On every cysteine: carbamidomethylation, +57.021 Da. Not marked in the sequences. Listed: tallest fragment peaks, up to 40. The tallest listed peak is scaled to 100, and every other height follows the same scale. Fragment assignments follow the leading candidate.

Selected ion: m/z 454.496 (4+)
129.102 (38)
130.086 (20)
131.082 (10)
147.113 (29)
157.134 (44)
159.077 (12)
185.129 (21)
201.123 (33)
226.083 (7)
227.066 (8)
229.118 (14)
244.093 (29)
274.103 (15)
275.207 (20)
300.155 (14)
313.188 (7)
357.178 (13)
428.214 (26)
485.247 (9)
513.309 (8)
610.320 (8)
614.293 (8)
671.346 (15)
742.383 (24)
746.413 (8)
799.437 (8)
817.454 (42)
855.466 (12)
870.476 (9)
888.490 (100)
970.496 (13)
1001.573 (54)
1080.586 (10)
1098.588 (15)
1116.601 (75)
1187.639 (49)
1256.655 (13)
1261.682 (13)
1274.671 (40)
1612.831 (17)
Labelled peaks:
mz,ion
129.102,y1-H2O
130.086,y1-NH3
131.082,int SA-CO
147.113,y1
157.134,a2
159.077,int SA
185.129,b2
201.123,int LS
229.118,int DL
244.093,int QD
274.103,int SAD
275.207,y2
300.155,int ADL
313.188,b3
357.178,int LQD
428.214,b4
610.320,b6-H2O
746.413,y6
799.437,y7-H2O
817.454,y7
870.476,y8-H2O
888.490,y8
1001.573,y9
1098.588,y10-H2O
1116.601,y10
1187.639,y11
1256.655,y12-H2O
1274.671,y12
1612.831,y15-H2O
Possible identities:
- ALQDLSADLAAARDEKK (prob. 99%)
Modified residues: none
Calculated mass: 1813.9534 Da
Matched intensity: 86%
Backbone bonds with an ion: 12 of 16
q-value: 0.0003
From protein: FERM domain-containing protein (NEMVEDRAFT_v1g247943, A7SXF9)
Observed mass: 1813.955 Da

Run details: Sample origin: Nematostella vectensis. The proteins underwent trypsin digestion. The instrument was Q Exactive. Fragments with a clear isotope pattern were recalculated as singly charged ions.